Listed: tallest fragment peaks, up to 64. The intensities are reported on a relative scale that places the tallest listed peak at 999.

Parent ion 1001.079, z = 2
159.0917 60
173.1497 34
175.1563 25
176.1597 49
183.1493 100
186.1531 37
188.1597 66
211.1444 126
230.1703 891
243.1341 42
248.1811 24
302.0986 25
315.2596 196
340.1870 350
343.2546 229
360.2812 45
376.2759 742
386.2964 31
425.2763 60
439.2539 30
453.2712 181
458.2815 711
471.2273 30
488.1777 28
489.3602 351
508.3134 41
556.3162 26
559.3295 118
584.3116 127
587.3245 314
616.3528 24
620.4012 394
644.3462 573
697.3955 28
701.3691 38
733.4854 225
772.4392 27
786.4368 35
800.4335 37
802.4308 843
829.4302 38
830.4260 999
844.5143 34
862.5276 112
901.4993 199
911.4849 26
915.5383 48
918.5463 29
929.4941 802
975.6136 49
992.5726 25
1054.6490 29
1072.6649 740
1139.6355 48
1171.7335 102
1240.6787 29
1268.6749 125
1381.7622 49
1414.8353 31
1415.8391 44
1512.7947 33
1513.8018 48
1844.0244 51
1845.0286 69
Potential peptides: {"(+229.16)-LDEGWVPLEIMIK(+229.16)": "99%"}
Modified residues: a TMT 6/10/11-plex tag on the N-terminus and a TMT 6/10/11-plex tag on K13 | Elemental formula: C88[13C]8H155N17[15N]2O24S | Monoisotopic mass: 2000.1422 Da | Protein match: Lupus La protein (SSB, P05455) | Precursor neutral mass: 2000.143 Da
Ions assigned: [(376.28, "y1"), (489.36, "y2"), (620.40, "y3"), (733.49, "y4"), (862.53, "y5"), (975.61, "y6"), (1072.66, "y7"), (1171.73, "y8"), (1414.84, "y10"), (772.44, "y11++"), (343.25, "b1"), (458.28, "b2"), (587.32, "b3"), (644.35, "b4"), (830.43, "b5"), (929.49, "b6"), (1139.64, "b8"), (1268.67, "b9"), (1381.76, "b10"), (1512.79, "b11"), (844.51, "y5-H2O"), (1054.65, "y7-H2O"), (911.48, "b6-H2O"), (315.26, "a1"), (559.33, "a3"), (616.35, "a4"), (802.43, "a5"), (901.50, "a6"), (1240.68, "a9"), (992.57, "prec-NH3++"), (183.15, "internal-PL-CO"), (211.14, "internal-PL"), (243.13, "internal-LE"), (302.10, "internal-DEG"), (340.19, "internal-PLE"), (439.25, "internal-VPLE"), (453.27, "internal-PLEI"), (488.18, "internal-DEGW"), (584.31, "internal-PLEIM"), (697.40, "internal-PLEIMI"), (159.09, "imm. W"), (230.17, "whole tag"), (1415.84, "y10 M+1"), (1513.80, "b11 M+1")]

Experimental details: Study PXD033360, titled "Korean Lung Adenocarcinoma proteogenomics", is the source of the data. Sample origin: Homo sapiens. Sample conditions: material: lung tissue; clinical group: never-smoker lung adenocarcinoma without EGFR or ALK alteration; extract: tryptic peptides, high-pH reversed-phase fraction, global proteome; fraction: 6. Cleaved with trypsin. Tandem mass spectra were obtained on Q Exactive by means of HCD fragmentation.